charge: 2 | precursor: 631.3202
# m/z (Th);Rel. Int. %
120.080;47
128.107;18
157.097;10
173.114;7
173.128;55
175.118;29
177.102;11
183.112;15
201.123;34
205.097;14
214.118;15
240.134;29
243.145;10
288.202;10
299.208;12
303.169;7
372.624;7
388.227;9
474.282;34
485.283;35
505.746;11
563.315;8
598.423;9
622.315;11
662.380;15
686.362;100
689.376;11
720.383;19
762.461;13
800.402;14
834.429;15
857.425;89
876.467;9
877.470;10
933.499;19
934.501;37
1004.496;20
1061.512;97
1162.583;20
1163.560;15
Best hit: VTGFGNPDWLR
Probability correct: 99%
Alternatives: none
Modified residues: none | Elemental formula: C58H84N16O16 | Precursor error: +0.6 ppm | Share of listed intensity explained: 64% | Species: Arabidopsis thaliana | Measured neutral mass: 1260.626 Da
Peak assignments: 120.080 is imm F, 173.128 is a2, 175.118 is y1, 177.102 is int(GF-CO), 183.112 is b2-H2O, 201.123 is b2, 205.097 is int(GF), 240.134 is b3-H2O, 288.202 is y2, 474.282 is y3, 622.315 is precursor-H2O^2, 686.362 is y5, 800.402 is y6, 857.425 is y7, 1004.496 is y8, 1061.512 is y9
Probable co-eluting peptide: VGGLGDVVTSLSR, charge 2, m/z 630.35; its peaks: 157.097 is b2, 214.118 is b3, 563.315 is y5, 662.380 is y6, 933.499 is y9

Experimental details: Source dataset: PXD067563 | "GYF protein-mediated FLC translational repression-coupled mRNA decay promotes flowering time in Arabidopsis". The sample originates from Arabidopsis thaliana. Recorded for this sample: material: seedlings; time: 1 week old; genotype: gyf-1 complemented with pGYF1-GYF1-GFP; treatment: GFP-Trap pull-down; extract: GFP-Trap immunoprecipitate, on-bead digest. Peptides were produced with trypsin as the protease. Run on Orbitrap Eclipse, fragmented with HCD.